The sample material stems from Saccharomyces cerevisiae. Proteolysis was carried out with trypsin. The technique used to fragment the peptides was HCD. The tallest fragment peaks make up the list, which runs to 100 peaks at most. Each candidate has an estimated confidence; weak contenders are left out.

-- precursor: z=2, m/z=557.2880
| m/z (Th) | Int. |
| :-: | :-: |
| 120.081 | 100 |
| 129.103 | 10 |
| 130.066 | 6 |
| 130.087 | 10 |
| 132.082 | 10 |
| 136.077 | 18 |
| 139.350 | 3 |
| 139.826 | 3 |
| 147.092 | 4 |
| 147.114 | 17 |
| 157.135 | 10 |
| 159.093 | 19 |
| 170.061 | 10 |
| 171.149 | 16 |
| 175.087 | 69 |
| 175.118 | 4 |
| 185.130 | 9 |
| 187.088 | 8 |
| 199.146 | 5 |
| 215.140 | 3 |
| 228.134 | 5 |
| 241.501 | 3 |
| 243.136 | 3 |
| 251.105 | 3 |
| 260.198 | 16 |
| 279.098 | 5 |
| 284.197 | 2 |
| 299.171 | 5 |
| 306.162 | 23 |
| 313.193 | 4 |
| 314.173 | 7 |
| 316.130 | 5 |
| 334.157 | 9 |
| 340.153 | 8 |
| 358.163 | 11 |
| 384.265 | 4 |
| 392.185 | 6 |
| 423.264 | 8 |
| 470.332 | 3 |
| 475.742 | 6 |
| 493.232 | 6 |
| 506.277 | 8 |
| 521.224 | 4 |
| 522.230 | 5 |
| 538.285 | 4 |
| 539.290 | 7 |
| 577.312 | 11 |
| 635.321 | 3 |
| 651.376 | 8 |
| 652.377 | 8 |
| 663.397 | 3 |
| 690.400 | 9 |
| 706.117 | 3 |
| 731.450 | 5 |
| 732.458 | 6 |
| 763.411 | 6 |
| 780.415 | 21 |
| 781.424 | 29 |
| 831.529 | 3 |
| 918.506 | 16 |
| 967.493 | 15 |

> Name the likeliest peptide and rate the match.
FWELDYLK
Reliability: high

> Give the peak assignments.
immonium F 120.081
a2 306.162
y6 780.415
immonium W 159.093
immonium Y 136.077
y1 147.114
y2 260.198
int ELD 358.163
y1-18 129.103
y1-17 130.087
b2 334.157
int ELD-18 340.153
y3 423.264
y5 651.376
int LDY 392.185
y4 538.285
int ELDY 521.224